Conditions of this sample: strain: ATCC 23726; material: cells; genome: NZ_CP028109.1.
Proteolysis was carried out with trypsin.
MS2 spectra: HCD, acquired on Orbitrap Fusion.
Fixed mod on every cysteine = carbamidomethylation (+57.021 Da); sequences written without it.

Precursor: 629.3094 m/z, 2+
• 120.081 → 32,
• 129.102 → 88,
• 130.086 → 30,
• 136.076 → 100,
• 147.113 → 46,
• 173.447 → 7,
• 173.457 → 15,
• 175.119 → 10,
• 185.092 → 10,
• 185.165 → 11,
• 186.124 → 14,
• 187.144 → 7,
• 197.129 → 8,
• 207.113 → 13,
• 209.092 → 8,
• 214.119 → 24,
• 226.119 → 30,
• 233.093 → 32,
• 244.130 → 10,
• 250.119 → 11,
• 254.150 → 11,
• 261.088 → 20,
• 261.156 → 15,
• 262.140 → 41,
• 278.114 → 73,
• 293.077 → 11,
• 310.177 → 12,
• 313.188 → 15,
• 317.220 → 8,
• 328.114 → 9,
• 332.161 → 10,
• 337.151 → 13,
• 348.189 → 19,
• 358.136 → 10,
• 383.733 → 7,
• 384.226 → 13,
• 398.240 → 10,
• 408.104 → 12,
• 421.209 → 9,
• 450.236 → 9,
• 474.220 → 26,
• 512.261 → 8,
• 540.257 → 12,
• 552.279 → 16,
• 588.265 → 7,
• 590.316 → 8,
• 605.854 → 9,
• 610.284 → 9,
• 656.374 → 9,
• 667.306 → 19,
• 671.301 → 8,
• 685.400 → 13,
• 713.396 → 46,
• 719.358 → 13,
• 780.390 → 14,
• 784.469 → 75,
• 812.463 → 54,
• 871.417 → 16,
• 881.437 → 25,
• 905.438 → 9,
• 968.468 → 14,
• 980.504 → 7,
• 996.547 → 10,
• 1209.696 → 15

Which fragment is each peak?
y1 at 147.113, y2 at 310.177, y4 at 552.279, y5 at 667.306, y6 at 780.390, y7 at 881.437, y8 at 980.504, b2 at 278.114, y1-H2O at 129.102, y1-NH3 at 130.086, y3-NH3 at 421.209, b2-NH3 at 261.088, a2 at 250.119, int. DNQ at 358.136, Imm-Y at 136.076

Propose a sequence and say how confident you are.
YNVTIDNQYK
Assignment confidence: 99%

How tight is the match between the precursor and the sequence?
The calculated m/z comes out at 629.3091, for an error of +0.4 ppm.

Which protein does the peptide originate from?
Uncharacterized protein (HMPREF0397_0182, D5RAE7), residues 243 to 252.